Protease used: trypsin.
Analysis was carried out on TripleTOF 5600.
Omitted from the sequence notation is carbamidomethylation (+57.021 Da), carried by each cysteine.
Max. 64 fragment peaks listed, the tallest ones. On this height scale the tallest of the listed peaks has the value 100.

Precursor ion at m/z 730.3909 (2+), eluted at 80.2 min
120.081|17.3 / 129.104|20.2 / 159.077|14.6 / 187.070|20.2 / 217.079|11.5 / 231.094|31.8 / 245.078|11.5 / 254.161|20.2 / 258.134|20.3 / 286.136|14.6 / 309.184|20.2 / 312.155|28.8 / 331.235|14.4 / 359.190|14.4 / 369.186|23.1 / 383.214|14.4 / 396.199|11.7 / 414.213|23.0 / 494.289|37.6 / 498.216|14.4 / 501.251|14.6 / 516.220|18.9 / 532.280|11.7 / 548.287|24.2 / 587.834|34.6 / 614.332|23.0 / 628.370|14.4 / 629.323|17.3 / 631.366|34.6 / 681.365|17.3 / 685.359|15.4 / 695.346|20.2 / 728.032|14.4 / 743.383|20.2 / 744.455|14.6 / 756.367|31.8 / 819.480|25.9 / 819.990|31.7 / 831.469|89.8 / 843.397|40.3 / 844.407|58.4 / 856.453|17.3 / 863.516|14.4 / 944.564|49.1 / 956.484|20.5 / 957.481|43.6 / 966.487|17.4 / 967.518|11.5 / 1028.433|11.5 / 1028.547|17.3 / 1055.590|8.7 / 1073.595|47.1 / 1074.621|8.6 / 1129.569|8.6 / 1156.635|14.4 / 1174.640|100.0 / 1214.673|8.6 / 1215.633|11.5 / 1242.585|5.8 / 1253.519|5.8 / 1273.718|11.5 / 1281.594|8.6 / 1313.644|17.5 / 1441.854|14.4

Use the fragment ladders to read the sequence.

The precursor, m/z 730.3909 with charge state 2+, has neutral mass 1458.767 Da.

y series from the C-terminal end, starting value H2O + H+ (19.018):
y 331.235: +312.217 = perhaps R + R
y 494.289: +163.054 = Y
y 631.366: +137.077 = H
y 744.455: +113.089 = L/I
y 831.469: +87.014 = S
y 944.564: +113.095 = L/I
y 1073.595: +129.031 = E
y 1174.640: +101.045 = T
y 1273.718: +99.078 = V
Gap from the last y ion to MH+: 186.06 = possibly A + D, or E + G (order not shown)

b ladder from the N-terminus, baseline proton = 1.007:
b 187.070: +186.063 = possibly W, or A + D, or E + G (order not shown)
b 286.136: +99.066 = V
b 516.220: +230.084 = possibly E + T (order not shown)
b 629.323: +113.103 = L/I
b 966.487: +337.164 = an open gap
b 1129.569: +163.082 = Y
Last b ion to MH+ minus water: 312.19 = perhaps R + R

So far the sequence reads {186.063}VTELSLHY{312.217}, with masses in place of the unread parts. Mass does not tell L from I, so L stands for either.

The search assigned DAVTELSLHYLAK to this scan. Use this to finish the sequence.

DA weighs 186.064, for the gap of 186.063.
LAK weighs 312.216, for the gap of 312.217.
The whole peptide comes to 1458.772 Da, against 1458.767 measured.

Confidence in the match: 0.99
What each peak is: y3 = 331.235; y4 = 494.289; y5 = 631.366; y6 = 744.455; y7 = 831.469; y8 = 944.564; y9 = 1073.595; y10 = 1174.640; y10 2+ = 587.834; y11 = 1273.718; b2 = 187.070; b3 = 286.136; b5 = 516.220; b6 = 629.323; b9 = 966.487; b10 = 1129.569; y5-NH3 = 614.332; y9-H2O = 1055.590; y10-H2O = 1156.635; b5-H2O = 498.216; a2 = 159.077; internal-LHY = 414.213